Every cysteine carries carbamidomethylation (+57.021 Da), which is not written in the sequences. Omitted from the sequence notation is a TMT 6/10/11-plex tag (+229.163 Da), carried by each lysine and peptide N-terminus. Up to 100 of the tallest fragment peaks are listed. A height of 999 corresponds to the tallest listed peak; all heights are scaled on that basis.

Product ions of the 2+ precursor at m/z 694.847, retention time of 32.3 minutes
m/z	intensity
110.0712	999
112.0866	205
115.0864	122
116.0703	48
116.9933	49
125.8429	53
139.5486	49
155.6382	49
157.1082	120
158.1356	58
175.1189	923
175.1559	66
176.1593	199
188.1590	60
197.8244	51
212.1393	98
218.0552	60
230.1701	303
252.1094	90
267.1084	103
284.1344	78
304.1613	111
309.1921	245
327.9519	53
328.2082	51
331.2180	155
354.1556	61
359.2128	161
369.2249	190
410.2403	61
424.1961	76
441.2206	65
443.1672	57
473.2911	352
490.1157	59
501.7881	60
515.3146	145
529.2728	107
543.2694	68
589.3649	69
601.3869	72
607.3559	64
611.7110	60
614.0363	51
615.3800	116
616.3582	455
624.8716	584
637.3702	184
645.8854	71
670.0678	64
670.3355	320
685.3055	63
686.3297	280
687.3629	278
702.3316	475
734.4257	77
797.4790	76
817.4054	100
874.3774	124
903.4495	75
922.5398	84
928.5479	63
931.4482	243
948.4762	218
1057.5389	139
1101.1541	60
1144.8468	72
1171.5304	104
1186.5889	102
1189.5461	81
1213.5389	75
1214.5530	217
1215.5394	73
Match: ERGDFNHER
Certainty: secure, 99%
Calculated monoisotopic mass: 1387.6796 Da
Matched intensity: 51%
Backbone bonds with an ion: 6 of 8
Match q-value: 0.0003
Protein: Sodium/potassium-transporting ATPase subunit beta-1 (ATP1B1, P05026)
Measured neutral mass: 1387.679 Da
Residues the ladder does not order: G3-D4, F5-N6
Fragment ions: 110.0712: imm. H, 112.0866: imm. R-NH3, 157.1082: y1-H2O, 175.1189: y1, 230.1701: intact tag, 252.1094: int. NH, 267.1084: int. HE, 304.1613: y2, 331.2180: a1, 359.2128: b1, 424.1961: y3-NH3, 441.2206: y3, 515.3146: b2, 543.2694: b7(2+), 670.3355: b4-NH3, 685.3055: y5-NH3, 686.3297: precursor-NH3(2+), 687.3629: b4, 702.3316: y5, 817.4054: b5-NH3, 874.3774: y7, 931.4482: b6-NH3, 948.4762: b6

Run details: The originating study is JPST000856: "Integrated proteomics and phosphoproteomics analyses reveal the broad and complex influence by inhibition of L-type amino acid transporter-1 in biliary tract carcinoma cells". Source species: Homo sapiens. Conditions of this sample: strain: KKU-100; material: biliary tract cancer cells; extract: whole proteome. Proteins were digested with trypsin. Instrument used: Q Exactive.